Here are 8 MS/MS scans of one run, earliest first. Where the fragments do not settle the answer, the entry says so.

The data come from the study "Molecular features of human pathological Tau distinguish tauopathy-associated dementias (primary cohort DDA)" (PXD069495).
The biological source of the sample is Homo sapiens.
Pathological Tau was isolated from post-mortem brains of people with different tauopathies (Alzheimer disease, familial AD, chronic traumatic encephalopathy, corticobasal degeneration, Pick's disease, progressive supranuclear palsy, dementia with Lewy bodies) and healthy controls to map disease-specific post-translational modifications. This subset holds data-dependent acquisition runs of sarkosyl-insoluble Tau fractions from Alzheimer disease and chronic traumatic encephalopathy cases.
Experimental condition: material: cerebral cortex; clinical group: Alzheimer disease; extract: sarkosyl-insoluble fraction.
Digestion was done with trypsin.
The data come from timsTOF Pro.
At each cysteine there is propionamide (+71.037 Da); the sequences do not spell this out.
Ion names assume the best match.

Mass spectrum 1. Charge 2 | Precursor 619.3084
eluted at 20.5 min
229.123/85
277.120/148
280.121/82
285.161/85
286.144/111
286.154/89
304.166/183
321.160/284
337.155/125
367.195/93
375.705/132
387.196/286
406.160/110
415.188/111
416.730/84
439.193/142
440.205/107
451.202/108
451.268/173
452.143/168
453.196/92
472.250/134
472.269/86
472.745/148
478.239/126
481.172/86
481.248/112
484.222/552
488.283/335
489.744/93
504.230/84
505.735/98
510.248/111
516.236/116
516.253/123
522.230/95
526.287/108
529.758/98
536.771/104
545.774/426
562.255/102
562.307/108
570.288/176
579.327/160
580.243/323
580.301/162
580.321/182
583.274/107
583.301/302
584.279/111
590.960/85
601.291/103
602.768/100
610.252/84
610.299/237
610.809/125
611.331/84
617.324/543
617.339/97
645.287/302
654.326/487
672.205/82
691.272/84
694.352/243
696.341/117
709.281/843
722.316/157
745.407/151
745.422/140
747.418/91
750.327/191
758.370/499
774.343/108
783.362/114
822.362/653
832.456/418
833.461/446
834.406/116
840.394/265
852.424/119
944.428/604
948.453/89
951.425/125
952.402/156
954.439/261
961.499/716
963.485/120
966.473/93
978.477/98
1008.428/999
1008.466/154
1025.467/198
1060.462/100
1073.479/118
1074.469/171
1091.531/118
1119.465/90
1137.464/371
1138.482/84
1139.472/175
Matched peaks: 961.499: y8, 617.324: y5, 833.461: y7 isotope, 545.774: y9++, 832.456: y7, 488.283: y4, 610.299: parent-H2O++, 750.327: b6, 304.166: y2, 472.745: y8-NH3++, 277.120: b2, 745.422: y6, 472.250: y8-H2O++, 481.248: y8++, 406.160: b3, 536.771: y9-H2O++, 286.154: y2-H2O, 416.730: y7++
Proposed sequence: FEESKELAER (0.99)
Share of listed intensity explained: 23%; Protein match: Endophilin-A3 (SH3GL3, Q99963); Protein positions: 190-199; Organism: Homo sapiens; Order taken from the database: L7-A8, E9-R10

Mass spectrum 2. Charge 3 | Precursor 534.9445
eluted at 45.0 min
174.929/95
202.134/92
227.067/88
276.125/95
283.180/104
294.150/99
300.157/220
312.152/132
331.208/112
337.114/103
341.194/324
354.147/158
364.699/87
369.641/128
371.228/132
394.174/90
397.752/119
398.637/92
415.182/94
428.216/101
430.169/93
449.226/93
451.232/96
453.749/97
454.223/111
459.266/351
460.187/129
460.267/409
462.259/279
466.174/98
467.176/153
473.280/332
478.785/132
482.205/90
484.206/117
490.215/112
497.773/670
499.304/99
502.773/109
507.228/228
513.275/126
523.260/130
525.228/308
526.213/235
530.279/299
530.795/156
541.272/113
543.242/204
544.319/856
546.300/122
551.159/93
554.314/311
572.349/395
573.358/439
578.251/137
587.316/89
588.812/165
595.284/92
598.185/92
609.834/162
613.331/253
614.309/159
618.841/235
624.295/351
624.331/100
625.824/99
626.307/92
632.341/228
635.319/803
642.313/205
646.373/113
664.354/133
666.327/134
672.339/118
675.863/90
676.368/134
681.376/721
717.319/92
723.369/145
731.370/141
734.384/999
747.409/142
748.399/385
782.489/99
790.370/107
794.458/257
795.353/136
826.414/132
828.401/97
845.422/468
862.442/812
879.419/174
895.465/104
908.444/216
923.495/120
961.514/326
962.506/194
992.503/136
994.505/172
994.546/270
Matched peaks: 734.384: y6, 862.442: y7, 635.319: y5, 845.422: y7-NH3, 624.295: b6-H2O, 961.514: y8, 525.228: b5-H2O, 526.213: b5-NH3, 300.157: internal DLA, 642.313: b6, 543.242: b5, 530.795: y9++, 723.369: b7-H2O, 460.187: internal VCEG, 428.216: b4, 415.182: internal DLAD, 227.067: b2-NH3
Proposed sequence: QDLADVVQVCEGKK (0.90)
Share of listed intensity explained: 28%; Protein match: Cytoplasmic dynein 1 heavy chain 1 (DYNC1H1, Q14204); Protein positions: 4429-4442; Organism: Homo sapiens; Order taken from the database: Q1-A4, C10-K14

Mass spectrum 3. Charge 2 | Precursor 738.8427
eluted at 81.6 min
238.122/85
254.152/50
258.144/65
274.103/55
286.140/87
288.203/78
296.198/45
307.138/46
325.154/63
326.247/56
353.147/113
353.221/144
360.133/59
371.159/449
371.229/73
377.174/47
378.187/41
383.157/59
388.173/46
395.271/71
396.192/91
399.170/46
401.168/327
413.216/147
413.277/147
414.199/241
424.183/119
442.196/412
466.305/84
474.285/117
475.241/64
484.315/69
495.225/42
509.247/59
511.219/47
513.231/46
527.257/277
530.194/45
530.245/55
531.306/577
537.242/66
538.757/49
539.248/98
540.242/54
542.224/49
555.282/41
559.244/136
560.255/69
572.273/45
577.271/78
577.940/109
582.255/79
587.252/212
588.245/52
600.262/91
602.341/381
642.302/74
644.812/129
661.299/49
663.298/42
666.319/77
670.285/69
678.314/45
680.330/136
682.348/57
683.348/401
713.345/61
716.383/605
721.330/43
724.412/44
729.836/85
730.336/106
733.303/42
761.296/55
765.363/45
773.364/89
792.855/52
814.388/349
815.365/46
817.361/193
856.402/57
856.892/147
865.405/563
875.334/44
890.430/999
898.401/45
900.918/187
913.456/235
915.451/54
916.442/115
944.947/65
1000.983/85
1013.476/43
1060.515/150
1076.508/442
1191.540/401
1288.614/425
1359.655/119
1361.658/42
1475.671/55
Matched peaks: 890.430: y7, 716.383: y6, 531.306: y4, 1076.508: y8, 1191.540: y9, 602.341: y5, 401.168: b4, 587.252: b5, 474.285: y3, 730.336: parent-H2O++ isotope, 286.140: b3, 729.836: parent-H2O++, 288.203: y2, 258.144: a3, 360.133: internal CNA, 383.157: b4-H2O, 761.296: b6, 530.245: y8-NH3++, 538.757: y8++, 875.334: b7
Proposed sequence: DGLDWCNAGWLR (0.99)
Share of listed intensity explained: 36%; Protein match: Hyaluronan and proteoglycan link protein 4 (HAPLN4, Q86UW8); Protein positions: 204-215; Organism: Homo sapiens; Order taken from the database: D1-L3, L11-R12

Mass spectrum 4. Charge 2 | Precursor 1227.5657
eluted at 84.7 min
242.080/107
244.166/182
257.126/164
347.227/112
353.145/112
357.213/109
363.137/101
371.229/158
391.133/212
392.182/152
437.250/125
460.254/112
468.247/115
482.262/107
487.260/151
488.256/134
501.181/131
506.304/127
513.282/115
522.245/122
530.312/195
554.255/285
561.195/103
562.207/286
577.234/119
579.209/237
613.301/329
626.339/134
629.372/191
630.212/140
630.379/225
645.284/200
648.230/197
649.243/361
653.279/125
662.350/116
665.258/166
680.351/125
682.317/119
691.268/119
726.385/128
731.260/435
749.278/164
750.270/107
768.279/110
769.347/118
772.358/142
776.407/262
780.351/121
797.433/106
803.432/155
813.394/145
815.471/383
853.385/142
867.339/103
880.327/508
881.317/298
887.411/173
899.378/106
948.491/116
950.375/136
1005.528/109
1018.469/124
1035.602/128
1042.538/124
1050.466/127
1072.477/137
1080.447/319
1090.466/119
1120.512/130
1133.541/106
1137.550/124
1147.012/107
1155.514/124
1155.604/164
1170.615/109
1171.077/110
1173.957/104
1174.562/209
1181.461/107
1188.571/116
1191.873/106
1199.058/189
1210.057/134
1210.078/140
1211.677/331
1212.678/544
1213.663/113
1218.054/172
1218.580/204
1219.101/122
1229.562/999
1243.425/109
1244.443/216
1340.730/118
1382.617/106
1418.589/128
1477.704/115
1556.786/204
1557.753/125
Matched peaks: 880.327: b8-H2O, 815.471: y7, 1211.677: y11, 881.317: b8-NH3, 579.209: b5, 391.133: b3, 1556.786: y14, 648.230: b6-H2O, 530.312: y4, 629.372: y5, 749.278: b7-H2O, 371.229: internal ALSV, 726.385: y13-H2O++, 1340.730: y12, 662.350: y12-NH3++, 513.282: y4-NH3, 1243.425: b11, 750.270: b7-NH3, 561.195: b5-H2O, 363.137: a3
Proposed sequence: [Acetyl]-M[Oxidation]NSSTSTMSEEPDALSVVNQLR (0.90)
Share of listed intensity explained: 23%; Protein match: Armadillo repeat-containing protein 1 (ARMC1, Q9NVT9); Protein positions: 1-22; Organism: Homo sapiens; Order taken from the database: M1-S3, S4-T5, S6-M8, S9-E10, P12-L15, S16-V17, N19-R22

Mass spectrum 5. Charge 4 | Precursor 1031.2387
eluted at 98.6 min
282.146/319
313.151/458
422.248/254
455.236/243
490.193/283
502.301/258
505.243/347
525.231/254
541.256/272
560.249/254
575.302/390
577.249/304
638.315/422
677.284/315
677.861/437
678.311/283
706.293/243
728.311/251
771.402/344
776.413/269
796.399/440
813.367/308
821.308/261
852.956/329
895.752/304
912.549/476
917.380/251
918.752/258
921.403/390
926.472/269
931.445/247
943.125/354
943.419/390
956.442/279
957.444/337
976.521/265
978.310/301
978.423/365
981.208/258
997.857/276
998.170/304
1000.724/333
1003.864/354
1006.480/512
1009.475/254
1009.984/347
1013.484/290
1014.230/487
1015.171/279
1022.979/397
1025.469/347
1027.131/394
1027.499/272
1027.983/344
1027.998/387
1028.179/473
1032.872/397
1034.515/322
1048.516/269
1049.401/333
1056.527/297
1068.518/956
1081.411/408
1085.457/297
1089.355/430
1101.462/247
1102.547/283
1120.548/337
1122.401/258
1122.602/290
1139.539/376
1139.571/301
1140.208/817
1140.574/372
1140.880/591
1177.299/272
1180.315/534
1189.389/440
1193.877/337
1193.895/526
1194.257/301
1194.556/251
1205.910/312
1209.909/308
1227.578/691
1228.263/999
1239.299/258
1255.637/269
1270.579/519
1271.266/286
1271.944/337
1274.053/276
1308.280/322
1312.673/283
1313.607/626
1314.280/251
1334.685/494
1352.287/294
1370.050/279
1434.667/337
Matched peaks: 1227.578: y31+++, 1193.895: y30+++, 1270.579: y32+++, 313.151: b3, 1139.539: y29+++, 1140.574: y10-NH3, 1434.667: b24++, 852.956: y15++, 1139.571: y10-H2O, 678.311: a6, 926.472: y16++, 525.231: b5-H2O, 1009.475: y34++++, 706.293: b6
Proposed sequence: SPQETYDVYCYVDHLDGDVFHLTVPSKFTFEEAAK (0.60); another sequence or form (0.40)

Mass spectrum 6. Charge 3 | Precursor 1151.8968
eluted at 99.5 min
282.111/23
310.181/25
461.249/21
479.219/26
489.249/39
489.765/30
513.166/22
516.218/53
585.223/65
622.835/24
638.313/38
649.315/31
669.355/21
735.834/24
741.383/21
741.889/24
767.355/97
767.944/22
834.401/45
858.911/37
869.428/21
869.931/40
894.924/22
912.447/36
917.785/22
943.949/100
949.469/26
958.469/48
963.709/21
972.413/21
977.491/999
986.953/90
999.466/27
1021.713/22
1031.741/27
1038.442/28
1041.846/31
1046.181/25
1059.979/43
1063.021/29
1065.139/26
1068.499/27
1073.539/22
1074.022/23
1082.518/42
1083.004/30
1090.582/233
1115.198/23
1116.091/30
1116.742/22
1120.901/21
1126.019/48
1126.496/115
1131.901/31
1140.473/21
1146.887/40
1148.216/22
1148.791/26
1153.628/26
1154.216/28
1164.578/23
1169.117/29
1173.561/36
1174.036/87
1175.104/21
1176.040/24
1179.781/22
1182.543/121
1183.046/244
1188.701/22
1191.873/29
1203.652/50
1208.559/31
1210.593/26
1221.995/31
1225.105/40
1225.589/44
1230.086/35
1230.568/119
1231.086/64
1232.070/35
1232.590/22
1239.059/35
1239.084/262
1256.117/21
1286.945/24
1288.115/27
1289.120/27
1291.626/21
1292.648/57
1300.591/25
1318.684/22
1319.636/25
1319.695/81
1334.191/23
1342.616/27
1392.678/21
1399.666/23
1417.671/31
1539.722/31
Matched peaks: 834.401: y14++, 869.931: y15++, 1539.722: y13, 1210.593: b21++, 949.469: b16-NH3++, 310.181: y2, 1392.678: y12
Proposed sequence: LFDFFNSRPNLHVQAQFGTLSDYFDALYK (0.60); QDFVQHFSQIVRVLTEDEM[Oxidation]GHPEIGDAIAR (0.05); another sequence or form (0.35)

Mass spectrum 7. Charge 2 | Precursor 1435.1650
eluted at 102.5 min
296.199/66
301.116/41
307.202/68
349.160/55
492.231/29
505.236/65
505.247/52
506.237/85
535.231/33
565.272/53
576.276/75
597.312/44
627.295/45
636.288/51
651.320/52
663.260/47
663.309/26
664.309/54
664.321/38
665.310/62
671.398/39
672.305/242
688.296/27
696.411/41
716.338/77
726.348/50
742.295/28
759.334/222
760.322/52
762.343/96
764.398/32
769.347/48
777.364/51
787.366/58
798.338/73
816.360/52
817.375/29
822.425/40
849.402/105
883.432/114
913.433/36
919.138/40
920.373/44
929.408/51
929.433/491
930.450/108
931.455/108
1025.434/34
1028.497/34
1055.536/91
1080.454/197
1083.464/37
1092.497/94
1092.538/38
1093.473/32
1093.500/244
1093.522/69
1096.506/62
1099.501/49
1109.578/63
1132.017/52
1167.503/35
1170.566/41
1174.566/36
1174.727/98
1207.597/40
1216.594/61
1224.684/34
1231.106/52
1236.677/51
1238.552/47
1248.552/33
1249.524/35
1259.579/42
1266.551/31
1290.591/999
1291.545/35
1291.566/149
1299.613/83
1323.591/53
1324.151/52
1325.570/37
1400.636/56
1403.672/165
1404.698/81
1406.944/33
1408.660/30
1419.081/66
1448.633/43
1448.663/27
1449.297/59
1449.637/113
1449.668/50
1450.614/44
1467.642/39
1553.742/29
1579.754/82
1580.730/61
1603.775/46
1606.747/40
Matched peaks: 1290.591: y11, 929.433: b9, 672.305: b6, 759.334: b7, 1080.454: y9, 1403.672: y12, 1449.637: b13-NH3, 1092.497: b10, 1579.754: b14, 576.276: y5, 798.338: b8-H2O, 505.236: y4, 816.360: b8, 1099.501: y19++, 1238.552: a11, 1603.775: y14, 301.116: internal GEN, 1249.524: b11-NH3, 1248.552: b11-H2O, 1266.551: b11, 742.295: b7-NH3, 1448.663: b13-H2O, 663.309: y6
Proposed sequence: [Gln->pyro-Glu]-QLGENFSGIYCSLLPLGCWSADSQR (0.99)
Share of listed intensity explained: 43%; Protein match: Acylamino-acid-releasing enzyme (APEH, P13798); Protein positions: 351-375; Organism: Homo sapiens; Order taken from the database: Q1-F6, S12-L13, P15-L16, G17-W19, D22-R25

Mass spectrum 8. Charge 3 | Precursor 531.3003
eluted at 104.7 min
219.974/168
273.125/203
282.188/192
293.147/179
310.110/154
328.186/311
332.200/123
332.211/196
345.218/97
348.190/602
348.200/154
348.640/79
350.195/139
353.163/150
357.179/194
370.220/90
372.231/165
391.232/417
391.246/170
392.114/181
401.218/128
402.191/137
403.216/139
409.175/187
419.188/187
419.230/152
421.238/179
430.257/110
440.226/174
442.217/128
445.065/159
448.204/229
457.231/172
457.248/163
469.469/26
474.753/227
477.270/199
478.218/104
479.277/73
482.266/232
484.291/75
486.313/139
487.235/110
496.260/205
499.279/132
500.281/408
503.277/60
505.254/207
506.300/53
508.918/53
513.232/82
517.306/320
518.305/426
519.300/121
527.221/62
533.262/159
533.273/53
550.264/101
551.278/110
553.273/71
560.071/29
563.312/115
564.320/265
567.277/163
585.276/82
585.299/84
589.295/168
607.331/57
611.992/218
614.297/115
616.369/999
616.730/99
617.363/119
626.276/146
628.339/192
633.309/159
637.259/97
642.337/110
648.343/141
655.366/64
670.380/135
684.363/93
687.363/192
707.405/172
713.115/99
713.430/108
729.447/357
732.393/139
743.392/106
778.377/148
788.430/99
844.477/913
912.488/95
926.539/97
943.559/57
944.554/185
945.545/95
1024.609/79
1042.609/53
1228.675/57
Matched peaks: 616.369: y5, 844.477: y7, 348.190: b3, 391.232: a4, 500.281: y4-NH3, 729.447: y6, 517.306: y4, 328.186: internal VDI, 357.179: internal VQE, 419.230: b4, 670.380: y12-H2O++, 499.279: y4-H2O, 401.218: b4-H2O, 550.264: b5, 1024.609: y9-H2O, 943.559: y8, 1042.609: y9
Proposed sequence: SFLAMVVDIVQELK (0.99)
Share of listed intensity explained: 32%; Protein match: Pyridoxal kinase (PDXK, O00764); Protein positions: 89-102; Organism: Homo sapiens; Order taken from the database: S1-L3, Q11-K14